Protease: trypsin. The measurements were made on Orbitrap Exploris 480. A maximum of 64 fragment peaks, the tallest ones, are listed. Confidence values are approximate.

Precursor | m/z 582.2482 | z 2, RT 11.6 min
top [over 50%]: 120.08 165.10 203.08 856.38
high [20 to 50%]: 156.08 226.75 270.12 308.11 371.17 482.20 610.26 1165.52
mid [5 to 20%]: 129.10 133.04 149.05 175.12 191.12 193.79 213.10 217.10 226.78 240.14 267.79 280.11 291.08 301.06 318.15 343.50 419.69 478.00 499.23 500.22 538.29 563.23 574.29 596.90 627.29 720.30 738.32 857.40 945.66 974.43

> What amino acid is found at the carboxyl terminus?
That is histidine (H).

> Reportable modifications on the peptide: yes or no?
Yes; carbamidomethylation on C2.

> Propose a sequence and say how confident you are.
FC[+57.0215]TQQQTGGH
Estimated confidence: 99%

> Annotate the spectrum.
| m/z | ion |
|---|---|
| 156.08 | y1 +H |
| 213.10 | y2 +G |
| 270.12 | y3 +G |
| 371.17 | y4 +T |
| 499.23 | y5 +Q |
| 627.29 | y6 +Q |
| 308.11 | b2 +FC[+57.0215] |
| 482.20 | y5-NH3 |
| 610.26 | y6-NH3 |
| 738.32 | y7-NH3 |
| 419.69 | y8-H2O^2 |
| 280.11 | a2 |
| 120.08 | immonium F |
| 133.04 | immonium C(cam) |

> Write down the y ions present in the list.
y1, y2, y3, y4, y5 and y6.

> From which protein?
BATXCTL13 (A0A1L8D6B2, Bothrops atrox), residues 52 to 61 (shared; other genes: 12).

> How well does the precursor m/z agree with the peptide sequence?
The error is -0.6 ppm, given a calculated m/z of 582.2486.